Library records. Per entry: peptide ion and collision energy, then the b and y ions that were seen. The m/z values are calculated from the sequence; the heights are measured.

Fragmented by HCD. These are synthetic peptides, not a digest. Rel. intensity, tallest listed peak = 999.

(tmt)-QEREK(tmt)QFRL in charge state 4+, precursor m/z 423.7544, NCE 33
120.081 333 imm. F
132.102 166 y1
322.190 500 b3++
358.229 666 b1
377.229 500 b5+++
402.582 833 y7+++
419.915 999 b6+++
435.271 333 y3
460.798 666 y5++
468.938 833 b7+++
487.271 500 b2
525.319 666 y6++
563.330 333 y4

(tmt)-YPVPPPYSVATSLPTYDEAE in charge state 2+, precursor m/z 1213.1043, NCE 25
219.098 10 y2
348.140 10 y3
393.234 100 b1
463.167 20 y4
490.286 20 b2
589.355 999 b3
626.230 50 y5
686.407 30 b4
824.331 879 y7
937.415 140 y8
1024.447 20 y9
1043.576 40 b7
1125.495 20 y10
1130.608 30 b8
1196.532 20 y11
1229.677 100 b9
1300.714 70 b10
1401.762 50 b11
1488.794 60 b12
1601.878 150 b13
1836.854 30 y17

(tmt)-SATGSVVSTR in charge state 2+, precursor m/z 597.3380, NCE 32
175.119 999 y1
276.167 130 y2
317.202 420 b1
363.199 90 y3
388.239 230 b2
462.267 80 y4
489.287 190 b3
546.308 60 b4
633.341 400 b5
648.367 70 y6
705.389 280 y7
732.409 869 b6
806.437 320 y8
831.477 879 b7
877.474 539 y9
918.509 410 b8
1019.557 240 b9

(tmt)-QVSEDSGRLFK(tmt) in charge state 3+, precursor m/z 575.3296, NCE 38
120.081 50 imm. F
358.229 250 b1
376.276 250 y1
425.279 10 y5++
457.297 150 b2
468.795 999 y6++
523.344 280 y2
526.309 90 y7++
544.329 80 b3
544.780 90 b8++
634.346 60 y9++
636.428 190 y3
673.372 90 b4
674.857 10 b10++
683.880 130 y10++
788.399 450 b5
875.431 30 b6
932.452 30 b7